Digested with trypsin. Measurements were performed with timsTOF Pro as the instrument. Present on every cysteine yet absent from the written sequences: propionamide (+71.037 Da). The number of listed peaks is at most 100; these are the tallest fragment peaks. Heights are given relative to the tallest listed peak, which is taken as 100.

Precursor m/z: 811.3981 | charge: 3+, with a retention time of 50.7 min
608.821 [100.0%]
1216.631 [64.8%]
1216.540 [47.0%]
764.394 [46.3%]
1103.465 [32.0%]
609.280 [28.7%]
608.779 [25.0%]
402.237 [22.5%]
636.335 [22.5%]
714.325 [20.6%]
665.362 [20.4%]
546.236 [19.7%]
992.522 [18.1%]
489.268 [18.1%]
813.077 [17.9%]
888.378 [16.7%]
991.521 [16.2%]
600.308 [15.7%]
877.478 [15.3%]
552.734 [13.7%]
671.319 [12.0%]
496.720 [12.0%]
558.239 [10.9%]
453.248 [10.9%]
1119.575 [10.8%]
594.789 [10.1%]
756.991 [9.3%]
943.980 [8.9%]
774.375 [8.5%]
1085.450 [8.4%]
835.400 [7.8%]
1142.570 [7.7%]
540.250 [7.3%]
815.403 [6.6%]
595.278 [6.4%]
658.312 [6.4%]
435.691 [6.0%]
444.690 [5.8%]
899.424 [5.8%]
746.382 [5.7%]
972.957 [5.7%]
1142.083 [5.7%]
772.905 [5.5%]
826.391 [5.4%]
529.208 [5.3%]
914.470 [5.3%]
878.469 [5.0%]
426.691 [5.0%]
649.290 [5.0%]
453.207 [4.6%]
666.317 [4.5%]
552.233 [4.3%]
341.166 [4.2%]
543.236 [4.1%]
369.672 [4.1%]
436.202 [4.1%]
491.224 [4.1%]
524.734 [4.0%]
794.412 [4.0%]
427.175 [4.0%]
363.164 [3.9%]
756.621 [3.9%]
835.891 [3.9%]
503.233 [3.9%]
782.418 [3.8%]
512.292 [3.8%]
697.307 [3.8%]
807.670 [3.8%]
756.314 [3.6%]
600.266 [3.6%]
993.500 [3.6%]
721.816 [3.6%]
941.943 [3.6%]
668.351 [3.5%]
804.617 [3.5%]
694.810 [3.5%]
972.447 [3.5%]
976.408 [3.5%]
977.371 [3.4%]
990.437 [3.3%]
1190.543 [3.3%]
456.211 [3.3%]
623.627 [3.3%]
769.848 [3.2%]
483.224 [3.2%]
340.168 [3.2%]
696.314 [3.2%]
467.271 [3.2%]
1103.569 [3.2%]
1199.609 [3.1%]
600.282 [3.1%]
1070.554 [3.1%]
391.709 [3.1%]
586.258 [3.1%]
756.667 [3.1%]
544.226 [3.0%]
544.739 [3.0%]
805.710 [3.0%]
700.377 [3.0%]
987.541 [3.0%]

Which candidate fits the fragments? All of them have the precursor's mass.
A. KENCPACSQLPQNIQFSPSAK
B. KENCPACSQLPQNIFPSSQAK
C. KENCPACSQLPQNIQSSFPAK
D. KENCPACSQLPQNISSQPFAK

Candidate A, KENCPACSQLPQNIQFSPSAK.

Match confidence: near certain
Explained peaks: 402.237 y4+, 489.268 y5+, 636.335 y6+, 764.394 y7+, 877.478 y8+, 991.521 y9+, 1119.575 y10+, 1216.631 y11+, 608.821 y11++, 665.362 y12++, 772.905 y14++, 943.980 y17++, 546.236 b4+, 714.325 b6+, 888.378 b7+, 444.690 b7++, 1103.465 b9+, 552.233 b9++, 1216.540 b10+, 608.779 b10++, 972.447 b16++, 746.382 y7-H2O+, 1199.609 y11-NH3+, 600.308 y11-NH3++, 529.208 b4-NH3+, 696.314 b6-H2O+, 697.307 b6-NH3+, 435.691 b7-H2O++, 1085.450 b9-H2O+, 543.236 b9-H2O++, 600.266 b10-NH3++, 769.848 b13-NH3++, 826.391 b14-NH3++, 805.710 precursor-NH3+++, 363.164 int QFS, 453.248 int LPQN, 558.239 int PACSQ, 671.319 int PACSQL, 609.280 b10++ isotope, 972.957 b16++ isotope, 992.522 y9+ isotope